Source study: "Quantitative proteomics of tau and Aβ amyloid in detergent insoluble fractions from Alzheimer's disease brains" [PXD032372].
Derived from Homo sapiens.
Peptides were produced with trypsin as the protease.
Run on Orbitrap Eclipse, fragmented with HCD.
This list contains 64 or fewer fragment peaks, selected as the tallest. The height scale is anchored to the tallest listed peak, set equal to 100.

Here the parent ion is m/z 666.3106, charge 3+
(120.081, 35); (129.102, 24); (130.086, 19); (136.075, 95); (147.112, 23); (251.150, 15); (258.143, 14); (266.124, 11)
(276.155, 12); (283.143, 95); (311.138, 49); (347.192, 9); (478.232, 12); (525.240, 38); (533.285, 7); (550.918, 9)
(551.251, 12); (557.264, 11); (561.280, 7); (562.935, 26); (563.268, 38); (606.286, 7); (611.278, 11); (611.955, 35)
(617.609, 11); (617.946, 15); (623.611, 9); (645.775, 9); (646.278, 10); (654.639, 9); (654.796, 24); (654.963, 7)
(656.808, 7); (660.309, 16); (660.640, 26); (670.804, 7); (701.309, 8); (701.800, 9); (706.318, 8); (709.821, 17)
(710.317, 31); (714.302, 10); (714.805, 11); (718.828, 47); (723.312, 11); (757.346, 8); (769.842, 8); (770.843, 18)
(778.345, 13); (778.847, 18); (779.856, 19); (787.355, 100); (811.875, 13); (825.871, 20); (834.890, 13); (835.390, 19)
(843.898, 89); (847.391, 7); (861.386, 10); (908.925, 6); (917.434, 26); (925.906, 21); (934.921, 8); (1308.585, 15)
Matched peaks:
120.081  F immonium
129.102  y1-H2O
130.086  y1-NH3
136.075  Y immonium
147.112  y1
251.150  int LH
258.143  y2-H2O
266.124  int HQ
276.155  y2
283.143  a2
311.138  b2
347.192  y3
478.232  y7++
525.240  y12+++
533.285  a4
561.280  b4
562.935  y13+++
563.268  y13+++ isotope
611.278  y9++
611.955  y14+++
646.278  y10-NH3++
654.796  y10++
660.309  prec-H2O+++
660.640  prec-NH3+++
709.821  y11-H2O++
710.317  y11-NH3++
718.828  y11++
757.346  b11++
778.345  y12-H2O++
778.847  y12-NH3++
787.355  y12++
825.871  b12++
834.890  y13-H2O++
835.390  y13-NH3++
843.898  y13++
861.386  b13++
908.925  y14-NH3++
917.434  y14++
925.906  b14++
1308.585  y10
Possible peptides: {"YFLHQSHEERE(cam)HAEK": "20%", "YFLHQSHEE(cam)REHAEK": "20%", "YFLHQSHEEREH(cam)AEK": "20%", "YFLHQSH(cam)EEREHAEK": "5%", "other": "35%"}
Neutral mass: 1995.910 Da